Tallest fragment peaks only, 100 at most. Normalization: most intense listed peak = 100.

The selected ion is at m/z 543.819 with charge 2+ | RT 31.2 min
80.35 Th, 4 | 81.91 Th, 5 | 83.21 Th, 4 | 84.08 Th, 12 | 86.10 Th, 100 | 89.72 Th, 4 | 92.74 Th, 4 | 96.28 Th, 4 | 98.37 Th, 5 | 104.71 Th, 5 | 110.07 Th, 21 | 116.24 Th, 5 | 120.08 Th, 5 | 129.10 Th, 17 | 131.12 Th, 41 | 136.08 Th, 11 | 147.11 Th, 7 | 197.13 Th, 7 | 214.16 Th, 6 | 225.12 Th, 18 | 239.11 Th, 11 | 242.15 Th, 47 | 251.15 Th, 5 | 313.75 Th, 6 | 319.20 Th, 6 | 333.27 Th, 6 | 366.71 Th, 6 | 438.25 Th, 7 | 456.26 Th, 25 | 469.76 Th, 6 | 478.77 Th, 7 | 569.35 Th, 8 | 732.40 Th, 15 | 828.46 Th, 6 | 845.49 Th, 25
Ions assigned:
84.08	K-17 immonium
86.10	L/I immonium
110.07	H immonium
129.10	y1-18
136.08	Y immonium
147.11	y1
214.16	a2
225.12	b2-17
239.11	internal-HT
242.15	b2
251.15	internal-IH
319.20	y3
366.71	y6^2+
438.25	y4-18
456.26	y4
478.77	y8-17^2+
569.35	y5
732.40	y6
828.46	y7-17
845.49	y7
Plausible peptides:
1) LQIYIHTAK	99%
Modified residues: none; Monoisotopic mass: 1085.6233 Da; Matched intensity: 76%; Cleavages seen: 6 of 8; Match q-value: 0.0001; From protein: Uncharacterized protein (FUG_LOCUS350141, A0A2H3FU98); Residues: 117-125; Species: Gibberella zeae

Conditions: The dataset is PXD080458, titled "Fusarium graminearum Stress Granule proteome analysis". Sample: Fusarium graminearum. Sample conditions: extract: stress granule-enriched fraction. Peptides were produced with trypsin as the protease. Acquisition instrument: Q Exactive.